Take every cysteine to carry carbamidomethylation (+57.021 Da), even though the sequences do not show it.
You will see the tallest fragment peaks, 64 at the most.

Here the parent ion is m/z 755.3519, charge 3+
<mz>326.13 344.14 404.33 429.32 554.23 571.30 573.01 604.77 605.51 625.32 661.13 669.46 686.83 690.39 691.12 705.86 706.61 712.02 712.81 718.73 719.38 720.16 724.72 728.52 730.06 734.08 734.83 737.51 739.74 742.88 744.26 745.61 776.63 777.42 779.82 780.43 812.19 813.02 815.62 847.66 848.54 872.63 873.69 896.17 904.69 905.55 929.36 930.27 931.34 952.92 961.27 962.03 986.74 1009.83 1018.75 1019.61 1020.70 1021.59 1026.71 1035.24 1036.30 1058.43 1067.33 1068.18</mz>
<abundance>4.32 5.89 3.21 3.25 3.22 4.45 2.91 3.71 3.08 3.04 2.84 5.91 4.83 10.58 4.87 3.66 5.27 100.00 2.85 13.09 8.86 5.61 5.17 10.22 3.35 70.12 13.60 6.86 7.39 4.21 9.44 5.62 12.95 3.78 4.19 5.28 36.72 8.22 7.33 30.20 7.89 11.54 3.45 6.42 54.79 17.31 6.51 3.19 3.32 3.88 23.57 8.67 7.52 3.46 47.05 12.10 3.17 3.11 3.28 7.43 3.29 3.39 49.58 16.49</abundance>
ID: MPDLNAADVEAAMRM[Oxidation]VEGTAR
Conf.: moderate
Also possible: MPDLNAADVEAAM[Oxidation]RMVEGTAR, very weak
The fragments leave the site open.
Protein match: Large ribosomal subunit protein uL11 (rplK, Q06796); Residues: 113-133; Taxon: Bacillus subtilis; Precursor neutral mass: 2263.034 Da
Identified fragments for the first candidate: 404.33 -> y4, 604.77 -> y11²⁺, 669.46 -> y12²⁺ +E, 718.73 -> y13²⁺ +V, 776.63 -> y14²⁺ +D, 812.19 -> y15²⁺ +A, 847.66 -> y16²⁺ +A, 904.69 -> y17²⁺ +N, 961.27 -> y18²⁺ +L, 1018.75 -> y19²⁺ +D, 1067.33 -> y20²⁺ +P, 712.02 -> y20³⁺, 344.14 -> b3 +MPD, 571.30 -> b5 +LN, 326.13 -> b3-H2O, 554.23 -> b5-NH3

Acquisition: The sample was sourced from Bacillus subtilis subsp. subtilis str. 168. Conditions of this sample: strain: 168 trp+; material: cells (intracellular proteins); extract: Lys-C digest; method: LTQ Orbitrap Elite, CID. Fragmentation method: CID. Expect fragment mass errors of up to 0.5 m/z.